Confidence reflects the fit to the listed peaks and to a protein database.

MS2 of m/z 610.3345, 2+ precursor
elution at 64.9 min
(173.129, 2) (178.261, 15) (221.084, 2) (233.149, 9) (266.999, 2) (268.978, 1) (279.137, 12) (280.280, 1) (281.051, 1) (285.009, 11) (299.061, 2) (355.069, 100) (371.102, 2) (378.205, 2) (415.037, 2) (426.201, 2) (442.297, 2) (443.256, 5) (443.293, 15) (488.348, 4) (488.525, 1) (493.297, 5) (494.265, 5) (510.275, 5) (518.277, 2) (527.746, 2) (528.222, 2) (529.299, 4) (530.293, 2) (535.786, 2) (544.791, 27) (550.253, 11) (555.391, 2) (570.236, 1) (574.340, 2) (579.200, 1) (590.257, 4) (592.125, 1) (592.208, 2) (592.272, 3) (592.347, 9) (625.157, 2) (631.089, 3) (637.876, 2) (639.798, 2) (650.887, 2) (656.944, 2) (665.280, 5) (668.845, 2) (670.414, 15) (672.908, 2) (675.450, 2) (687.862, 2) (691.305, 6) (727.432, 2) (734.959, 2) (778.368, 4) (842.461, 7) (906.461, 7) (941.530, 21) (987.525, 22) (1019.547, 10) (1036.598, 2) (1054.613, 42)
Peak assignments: y2 +LM(ox) = 279.137, y3 +V = 378.205, y5 +GD = 550.253, y6 +D = 665.280, y7 +L = 778.368, y8 +K = 906.461, y9 +L = 1019.547, y9(2+) = 510.275, b5 = 555.391, b6 +D = 670.414, b7 +G = 727.432, b8 +D = 842.461, b9 +V = 941.530, b10 +L = 1054.613, b10-18 = 1036.598, a2 = 173.129
Match: SILKLDGDVLM(ox) (0.99)
Precursor error: +1.2 ppm
Share of listed intensity explained: 33%
Bond coverage: 9 of 10
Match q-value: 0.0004
Organism: Homo sapiens
Precursor neutral mass: 1218.654 Da

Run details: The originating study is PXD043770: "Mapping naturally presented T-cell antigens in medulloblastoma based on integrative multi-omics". The sample was prepared from Homo sapiens. Proteolytic digestion was not part of the sample preparation. Mass spectrometer: Orbitrap Fusion Lumos. Fragmentation method: CID.